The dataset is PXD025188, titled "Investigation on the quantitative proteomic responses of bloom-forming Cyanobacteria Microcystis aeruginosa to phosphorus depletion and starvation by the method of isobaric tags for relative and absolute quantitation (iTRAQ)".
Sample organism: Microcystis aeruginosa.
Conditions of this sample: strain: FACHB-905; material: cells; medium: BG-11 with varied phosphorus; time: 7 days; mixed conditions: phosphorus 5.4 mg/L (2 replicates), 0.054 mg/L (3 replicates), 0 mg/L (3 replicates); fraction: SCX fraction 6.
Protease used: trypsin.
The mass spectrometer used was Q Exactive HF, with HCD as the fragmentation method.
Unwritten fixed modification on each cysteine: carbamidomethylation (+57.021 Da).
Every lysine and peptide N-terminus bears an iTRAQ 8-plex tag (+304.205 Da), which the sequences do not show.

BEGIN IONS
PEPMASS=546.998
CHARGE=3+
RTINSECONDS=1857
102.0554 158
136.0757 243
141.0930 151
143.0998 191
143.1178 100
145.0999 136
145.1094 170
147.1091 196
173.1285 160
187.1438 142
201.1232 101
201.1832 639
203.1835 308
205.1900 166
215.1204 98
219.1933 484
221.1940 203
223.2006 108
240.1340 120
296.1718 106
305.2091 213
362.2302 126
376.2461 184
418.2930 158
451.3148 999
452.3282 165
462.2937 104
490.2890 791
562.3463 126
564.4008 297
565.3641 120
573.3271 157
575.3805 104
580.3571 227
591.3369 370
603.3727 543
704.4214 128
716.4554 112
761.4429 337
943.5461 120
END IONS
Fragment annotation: {"immonium E": 102.06, "cleaved tag": 305.21, "b1": 362.23, "y1": 451.31, "a2": 462.29, "b2": 490.29, "y2-H2O": 562.35, "a3": 575.38, "y2": 580.36, "b3": 603.37, "b4": 716.46}
Putative IDs:
  GQLIETLEK [confident]
Modifications: only the fixed ones
Calculated monoisotopic mass: 1637.9813 Da
Bonds covered: 6 of 8
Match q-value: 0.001
Organism: Microcystis aeruginosa
Neutral mass: 1637.972 Da
Order taken from the database: E5-L7